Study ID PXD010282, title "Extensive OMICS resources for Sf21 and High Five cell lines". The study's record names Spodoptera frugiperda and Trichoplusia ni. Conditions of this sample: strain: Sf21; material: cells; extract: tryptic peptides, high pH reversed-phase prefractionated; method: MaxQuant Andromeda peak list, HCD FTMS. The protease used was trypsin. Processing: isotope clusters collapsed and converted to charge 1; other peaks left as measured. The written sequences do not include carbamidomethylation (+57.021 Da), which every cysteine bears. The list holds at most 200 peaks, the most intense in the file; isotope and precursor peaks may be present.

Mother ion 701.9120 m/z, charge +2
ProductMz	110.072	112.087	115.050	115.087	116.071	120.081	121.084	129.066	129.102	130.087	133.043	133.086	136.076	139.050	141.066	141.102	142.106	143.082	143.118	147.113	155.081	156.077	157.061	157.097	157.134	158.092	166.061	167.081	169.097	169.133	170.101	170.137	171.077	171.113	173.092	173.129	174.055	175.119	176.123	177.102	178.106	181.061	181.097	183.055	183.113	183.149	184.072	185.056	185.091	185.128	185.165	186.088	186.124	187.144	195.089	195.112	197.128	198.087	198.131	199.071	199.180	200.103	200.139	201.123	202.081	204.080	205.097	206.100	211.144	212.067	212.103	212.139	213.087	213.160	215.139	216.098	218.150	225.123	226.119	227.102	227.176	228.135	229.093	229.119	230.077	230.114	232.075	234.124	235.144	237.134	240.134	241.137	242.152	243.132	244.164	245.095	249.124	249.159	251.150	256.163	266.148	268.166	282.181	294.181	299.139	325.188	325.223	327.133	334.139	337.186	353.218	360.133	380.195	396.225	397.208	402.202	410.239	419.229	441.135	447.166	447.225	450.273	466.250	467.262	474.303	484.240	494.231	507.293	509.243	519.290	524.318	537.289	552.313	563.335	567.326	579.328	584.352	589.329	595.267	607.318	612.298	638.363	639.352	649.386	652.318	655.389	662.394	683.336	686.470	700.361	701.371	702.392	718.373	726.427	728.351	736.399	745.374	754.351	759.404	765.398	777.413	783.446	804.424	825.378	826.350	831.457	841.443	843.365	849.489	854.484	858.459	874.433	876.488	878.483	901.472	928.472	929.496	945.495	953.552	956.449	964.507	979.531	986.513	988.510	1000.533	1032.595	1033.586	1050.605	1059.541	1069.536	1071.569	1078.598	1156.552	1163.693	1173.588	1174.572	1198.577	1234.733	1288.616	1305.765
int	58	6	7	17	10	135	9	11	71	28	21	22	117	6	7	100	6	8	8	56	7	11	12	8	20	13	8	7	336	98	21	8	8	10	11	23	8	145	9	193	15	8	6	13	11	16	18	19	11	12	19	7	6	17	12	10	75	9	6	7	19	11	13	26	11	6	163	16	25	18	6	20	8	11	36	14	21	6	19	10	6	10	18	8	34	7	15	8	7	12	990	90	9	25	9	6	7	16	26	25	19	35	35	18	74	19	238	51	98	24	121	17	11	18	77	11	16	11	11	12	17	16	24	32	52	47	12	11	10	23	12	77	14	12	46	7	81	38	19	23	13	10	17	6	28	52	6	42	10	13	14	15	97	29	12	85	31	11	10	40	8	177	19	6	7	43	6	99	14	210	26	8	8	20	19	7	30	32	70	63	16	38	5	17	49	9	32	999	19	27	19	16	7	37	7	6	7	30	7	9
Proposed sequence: PAALPVAGAAPALQR - very strong
Chemical formula: C63H107N19O17
Calculated monoisotopic mass: 1401.8092 Da
Backbone bonds with an ion: 11 of 14
Stretches of unproven order: P11-Q14
Fragment ions: 112.087 = imm. R-NH3 | 115.087 = int AA-CO | 129.066 = int AG | 141.102 = a2 | 142.106 = a2 M+1 | 143.082 = int AA | 143.118 = int VA-CO | 157.134 = int AL-CO | 158.092 = y1-NH3 | 169.097 = b2 | 169.133 = int PV-CO | 170.101 = b2 M+1 | 170.137 = int PV-CO M+1 | 171.113 = int VA | 175.119 = y1 | 176.123 = y1 M+1 | 183.149 = int LP-CO | 185.128 = int AL | 197.128 = int PV | 198.131 = int PV M+1 | 200.103 = int AGA | 211.144 = int LP | 212.139 = a3 | 228.135 = int VAG | 240.134 = b3 | 241.137 = b3 M+1 | 242.152 = int LQ | 268.166 = int PVA | 282.181 = int ALP | 325.188 = int PVAG | 325.223 = a4 | 353.218 = b4 | 396.225 = int PVAGA | 410.239 = int PALQ | 419.229 = y9-NH3^2 | 450.273 = b5 | 467.262 = int PVAGAA | 567.326 = y5-NH3 | 584.352 = y5 | 638.363 = y6-NH3 | 655.389 = y6 | 726.427 = y7 | 783.446 = y8 | 854.484 = y9 | 953.552 = y10 | 1033.586 = y11-NH3 | 1050.605 = y11 | 1163.693 = y12 | 1234.733 = y13 | 1305.765 = y14